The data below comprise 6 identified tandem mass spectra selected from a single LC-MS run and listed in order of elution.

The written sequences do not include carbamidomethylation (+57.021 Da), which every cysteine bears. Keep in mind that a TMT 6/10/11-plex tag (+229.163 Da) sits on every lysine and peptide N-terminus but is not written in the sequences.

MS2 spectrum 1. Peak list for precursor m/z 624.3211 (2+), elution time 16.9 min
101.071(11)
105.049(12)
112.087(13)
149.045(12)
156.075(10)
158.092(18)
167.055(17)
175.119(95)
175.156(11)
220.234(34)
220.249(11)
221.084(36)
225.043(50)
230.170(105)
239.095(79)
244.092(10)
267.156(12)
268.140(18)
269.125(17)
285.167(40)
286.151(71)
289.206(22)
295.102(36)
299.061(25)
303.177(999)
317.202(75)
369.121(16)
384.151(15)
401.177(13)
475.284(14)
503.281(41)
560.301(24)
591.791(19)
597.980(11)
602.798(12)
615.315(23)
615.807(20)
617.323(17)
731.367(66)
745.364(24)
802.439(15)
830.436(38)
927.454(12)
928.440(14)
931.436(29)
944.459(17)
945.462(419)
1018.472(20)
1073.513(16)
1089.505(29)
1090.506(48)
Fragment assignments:
175.119,y1+ +R
303.177,y2+ +Q
745.364,y7+
931.436,y8+ +W
317.202,b1+ +S
503.281,b2+ +W
560.301,b3+ +G
617.323,b4+ +G
731.367,b5+ +N
830.436,b6+ +V
945.462,b7+ +D
1073.513,b8+ +Q
158.092,y1-NH3+
285.167,y2-H2O+
286.151,y2-NH3+
401.177,y3-NH3+
927.454,b7-H2O+
928.440,b7-NH3+
289.206,a1+
475.284,a2+
802.439,a6+
615.315,prec-H2O++
615.807,prec-NH3++
244.092,int DQ
101.071,imm. Q
112.087,imm. R-NH3
230.170,tag ion
Leading candidate: SWGGNVDQR
Probability correct: 99%
Runners-up: none
Intensity explained: 80% | Backbone bonds with an ion: 8 of 8 | Observed mass: 1246.628 Da

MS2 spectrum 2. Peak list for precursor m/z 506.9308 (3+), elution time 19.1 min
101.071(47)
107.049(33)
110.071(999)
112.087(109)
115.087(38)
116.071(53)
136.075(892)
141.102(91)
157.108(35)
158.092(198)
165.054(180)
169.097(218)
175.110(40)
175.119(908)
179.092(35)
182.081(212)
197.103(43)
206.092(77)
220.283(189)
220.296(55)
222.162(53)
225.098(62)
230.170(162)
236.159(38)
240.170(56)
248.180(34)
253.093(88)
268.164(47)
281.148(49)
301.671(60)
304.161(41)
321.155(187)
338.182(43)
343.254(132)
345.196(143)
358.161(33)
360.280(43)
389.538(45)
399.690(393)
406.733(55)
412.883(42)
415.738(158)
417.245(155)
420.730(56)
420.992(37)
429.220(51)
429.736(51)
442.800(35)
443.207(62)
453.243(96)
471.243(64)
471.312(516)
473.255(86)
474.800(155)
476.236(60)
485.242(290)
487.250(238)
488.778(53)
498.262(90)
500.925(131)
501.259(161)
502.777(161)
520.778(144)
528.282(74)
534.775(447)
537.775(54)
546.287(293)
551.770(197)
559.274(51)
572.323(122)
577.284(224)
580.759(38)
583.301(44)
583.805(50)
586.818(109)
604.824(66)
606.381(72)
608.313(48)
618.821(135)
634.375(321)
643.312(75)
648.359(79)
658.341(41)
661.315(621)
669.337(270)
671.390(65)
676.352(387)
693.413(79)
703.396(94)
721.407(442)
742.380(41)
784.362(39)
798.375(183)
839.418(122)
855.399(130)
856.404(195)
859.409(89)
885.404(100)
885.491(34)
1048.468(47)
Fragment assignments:
175.119,y1+ +R
304.161,y2+ +E
417.245,y3+ +L
546.287,y4+ +E
661.315,y5+ +D
798.375,y6+ +H
399.690,y6++
885.404,y7+ +S
443.207,y7++
1048.468,y8+ +Y
343.254,b1+ +L
471.312,b2+ +Q
634.375,b3+ +Y
721.407,b4+ +S
429.736,b5++ +H
487.250,b6++ +D
551.770,b7++ +E
608.313,b8++ +L
157.108,y1-H2O+
158.092,y1-NH3+
528.282,y4-H2O+
703.396,b4-H2O+
420.730,b5-H2O++
606.381,a3+
693.413,a4+
500.925,prec-H2O+++
197.103,int SH-CO
225.098,int SH
253.093,int HD
358.161,int DEL
101.071,imm. Q
110.071,imm. H
112.087,imm. R-NH3
136.075,imm. Y
230.170,tag ion
501.259,prec-H2O+++ M+1
Leading candidate: LQYSHDELER
Probability correct: 99%
Runners-up: none
Intensity explained: 55% | Backbone bonds with an ion: 9 of 9 | Observed mass: 1517.771 Da

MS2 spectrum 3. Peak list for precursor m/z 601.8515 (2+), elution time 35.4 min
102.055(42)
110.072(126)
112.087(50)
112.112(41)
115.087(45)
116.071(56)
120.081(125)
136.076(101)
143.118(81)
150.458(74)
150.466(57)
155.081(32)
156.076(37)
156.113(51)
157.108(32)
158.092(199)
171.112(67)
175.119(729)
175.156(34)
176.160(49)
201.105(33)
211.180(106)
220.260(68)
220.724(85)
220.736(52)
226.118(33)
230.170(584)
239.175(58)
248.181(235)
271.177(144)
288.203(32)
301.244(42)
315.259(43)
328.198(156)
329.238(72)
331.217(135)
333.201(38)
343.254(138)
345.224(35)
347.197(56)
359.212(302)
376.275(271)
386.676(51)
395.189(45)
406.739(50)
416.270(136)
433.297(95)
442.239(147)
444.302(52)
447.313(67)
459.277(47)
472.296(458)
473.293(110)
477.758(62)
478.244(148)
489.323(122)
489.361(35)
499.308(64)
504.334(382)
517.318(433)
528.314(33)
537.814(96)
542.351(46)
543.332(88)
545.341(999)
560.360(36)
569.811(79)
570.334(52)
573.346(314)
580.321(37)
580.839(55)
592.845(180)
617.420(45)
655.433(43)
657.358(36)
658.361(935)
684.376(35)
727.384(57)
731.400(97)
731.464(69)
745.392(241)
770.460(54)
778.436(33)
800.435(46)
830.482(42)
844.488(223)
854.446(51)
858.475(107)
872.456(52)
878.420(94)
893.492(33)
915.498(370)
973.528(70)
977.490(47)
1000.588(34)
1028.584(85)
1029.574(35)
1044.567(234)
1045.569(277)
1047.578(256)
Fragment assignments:
175.119,y1+ +R
288.203,y2+ +L
345.224,y3+ +G
545.341,y5+ +SL
731.400,y7+ +AD
844.488,y8+ +L
359.212,b1+ +E
472.296,b2+ +L
543.332,b3+ +A
658.361,b4+ +D
745.392,b5+ +S
858.475,b6+ +L
915.498,b7+ +G
1028.584,b8+ +L
157.108,y1-H2O+
158.092,y1-NH3+
271.177,y2-NH3+
328.198,y3-NH3+
528.314,y5-NH3+
727.384,b5-H2O+
331.217,a1+
444.302,a2+
830.482,a6+
1000.588,a8+
592.845,prec-H2O++
143.118,int LG-CO
171.112,int LG
102.055,imm. E
112.087,imm. R-NH3
230.170,tag ion
Leading candidate: ELADSLGLR
Probability correct: 99%
Runners-up: none
Intensity explained: 51% | Backbone bonds with an ion: 8 of 8 | Observed mass: 1201.688 Da

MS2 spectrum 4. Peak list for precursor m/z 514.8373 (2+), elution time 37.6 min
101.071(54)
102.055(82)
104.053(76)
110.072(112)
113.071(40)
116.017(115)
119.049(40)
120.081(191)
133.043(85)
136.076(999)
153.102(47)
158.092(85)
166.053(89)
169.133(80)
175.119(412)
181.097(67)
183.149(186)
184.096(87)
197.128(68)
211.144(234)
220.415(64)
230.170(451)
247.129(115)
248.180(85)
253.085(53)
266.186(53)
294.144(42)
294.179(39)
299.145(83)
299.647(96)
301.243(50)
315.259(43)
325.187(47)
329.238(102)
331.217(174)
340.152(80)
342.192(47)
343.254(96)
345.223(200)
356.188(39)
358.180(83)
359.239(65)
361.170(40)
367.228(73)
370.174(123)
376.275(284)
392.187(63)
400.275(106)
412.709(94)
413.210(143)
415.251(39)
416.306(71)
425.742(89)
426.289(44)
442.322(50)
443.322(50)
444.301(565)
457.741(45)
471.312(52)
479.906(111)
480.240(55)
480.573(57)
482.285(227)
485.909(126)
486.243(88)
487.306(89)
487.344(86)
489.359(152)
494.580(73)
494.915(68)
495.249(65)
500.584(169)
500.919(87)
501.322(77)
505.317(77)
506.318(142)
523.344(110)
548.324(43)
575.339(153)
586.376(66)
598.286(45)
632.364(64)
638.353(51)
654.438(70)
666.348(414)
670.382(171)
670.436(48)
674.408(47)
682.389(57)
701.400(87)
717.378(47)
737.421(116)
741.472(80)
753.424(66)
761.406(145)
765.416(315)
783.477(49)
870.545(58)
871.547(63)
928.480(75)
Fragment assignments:
175.119,y1+ +R
359.239,y3+ +AL
294.179,y5++ +VE
329.238,b1+ +V
442.322,b2+ +L
670.436,b4+ +VE
741.472,b5+ +A
158.092,y1-NH3+
301.243,a1+
102.055,imm. E
230.170,tag ion
Leading candidate: VLVEALR
Probability correct: 90%
Runners-up: none
Intensity explained: 13% | Backbone bonds with an ion: 5 of 6 | Protein's organism: Oceanidesulfovibrio marinus | Observed mass: 1027.660 Da

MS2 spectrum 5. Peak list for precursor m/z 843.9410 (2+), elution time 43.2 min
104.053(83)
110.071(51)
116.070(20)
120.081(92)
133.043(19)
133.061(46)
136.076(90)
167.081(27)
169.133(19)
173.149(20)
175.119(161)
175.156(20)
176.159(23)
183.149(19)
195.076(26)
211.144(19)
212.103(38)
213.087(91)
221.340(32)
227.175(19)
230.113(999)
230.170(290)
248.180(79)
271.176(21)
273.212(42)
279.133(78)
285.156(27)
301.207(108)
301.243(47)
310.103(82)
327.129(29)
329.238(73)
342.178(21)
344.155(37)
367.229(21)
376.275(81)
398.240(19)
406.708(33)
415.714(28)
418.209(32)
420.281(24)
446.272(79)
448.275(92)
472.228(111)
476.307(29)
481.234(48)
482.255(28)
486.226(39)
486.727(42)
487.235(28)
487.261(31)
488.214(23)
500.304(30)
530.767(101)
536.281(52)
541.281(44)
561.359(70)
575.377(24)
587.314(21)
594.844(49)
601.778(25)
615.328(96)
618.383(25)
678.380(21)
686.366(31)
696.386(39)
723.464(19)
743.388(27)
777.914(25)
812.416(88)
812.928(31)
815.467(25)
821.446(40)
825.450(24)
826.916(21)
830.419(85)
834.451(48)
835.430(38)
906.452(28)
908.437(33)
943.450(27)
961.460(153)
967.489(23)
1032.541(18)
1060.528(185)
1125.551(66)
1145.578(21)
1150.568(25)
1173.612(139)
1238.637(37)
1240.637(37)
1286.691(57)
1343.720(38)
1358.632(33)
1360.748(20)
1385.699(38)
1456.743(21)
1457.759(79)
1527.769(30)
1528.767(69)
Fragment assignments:
175.119,y1+ +R
487.261,y4+ +QPS
1358.632,y11+
329.238,b1+ +V
476.307,b2+ +F
575.377,b3+ +V
342.178,y3-NH3+
301.243,a1+
835.430,prec-NH3++
120.081,imm. F
136.076,imm. Y
230.170,tag ion
Leading candidate: VFVYGFEEQPSR
Probability correct: 90%
Runners-up: none
Intensity explained: 16% | Backbone bonds with an ion: 5 of 11 | Observed mass: 1685.867 Da

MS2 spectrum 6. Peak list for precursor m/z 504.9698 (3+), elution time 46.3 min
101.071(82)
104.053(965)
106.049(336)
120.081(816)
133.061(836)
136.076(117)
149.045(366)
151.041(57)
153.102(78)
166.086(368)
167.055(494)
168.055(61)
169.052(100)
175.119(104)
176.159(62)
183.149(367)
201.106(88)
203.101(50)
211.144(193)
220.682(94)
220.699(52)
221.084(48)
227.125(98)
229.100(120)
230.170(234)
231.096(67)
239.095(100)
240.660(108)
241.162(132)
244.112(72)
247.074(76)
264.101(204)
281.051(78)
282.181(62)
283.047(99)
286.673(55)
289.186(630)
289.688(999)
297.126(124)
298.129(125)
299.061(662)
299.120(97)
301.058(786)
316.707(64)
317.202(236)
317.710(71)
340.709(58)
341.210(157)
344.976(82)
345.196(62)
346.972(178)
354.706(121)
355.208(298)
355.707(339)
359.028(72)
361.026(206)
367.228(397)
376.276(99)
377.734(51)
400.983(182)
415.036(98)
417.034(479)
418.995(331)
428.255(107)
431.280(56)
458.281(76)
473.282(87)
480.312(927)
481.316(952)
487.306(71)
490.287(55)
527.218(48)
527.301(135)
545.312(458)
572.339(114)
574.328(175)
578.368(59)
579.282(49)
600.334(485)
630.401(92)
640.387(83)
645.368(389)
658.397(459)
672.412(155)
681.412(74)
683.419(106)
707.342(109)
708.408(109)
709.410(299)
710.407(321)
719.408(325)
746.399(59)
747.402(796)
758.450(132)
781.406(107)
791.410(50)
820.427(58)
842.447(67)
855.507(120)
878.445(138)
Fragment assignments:
175.119,y1+ +R
473.282,y4+ +GLQ
574.328,y5+ +T
645.368,y6+ +A
758.450,y7+ +L
855.507,y8+ +P
428.255,y8++
345.196,b1+ +D
458.281,b2+ +L
545.312,b3+ +S
658.397,b4+ +I
527.301,b3-H2O+
640.387,b4-H2O+
317.202,a1+
630.401,a4+
101.071,imm. Q
230.170,tag ion
Leading candidate: DLSIPLATGLQR
Probability correct: 90%
Runners-up: none
Intensity explained: 14% | Backbone bonds with an ion: 9 of 11 | Observed mass: 1511.888 Da

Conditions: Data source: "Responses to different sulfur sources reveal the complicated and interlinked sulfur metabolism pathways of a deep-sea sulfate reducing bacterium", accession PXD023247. Organism(s): Oceanidesulfovibrio marinus. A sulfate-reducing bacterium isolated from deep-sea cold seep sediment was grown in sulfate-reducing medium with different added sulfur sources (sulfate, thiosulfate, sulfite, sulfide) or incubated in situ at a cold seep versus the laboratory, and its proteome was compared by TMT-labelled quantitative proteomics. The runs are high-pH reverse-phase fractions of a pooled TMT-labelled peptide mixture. Sample details: run type: fraction series; strain: CS1; material: cells. Proteins were digested with trypsin. Instrument: Q Exactive Plus; fragmentation: HCD.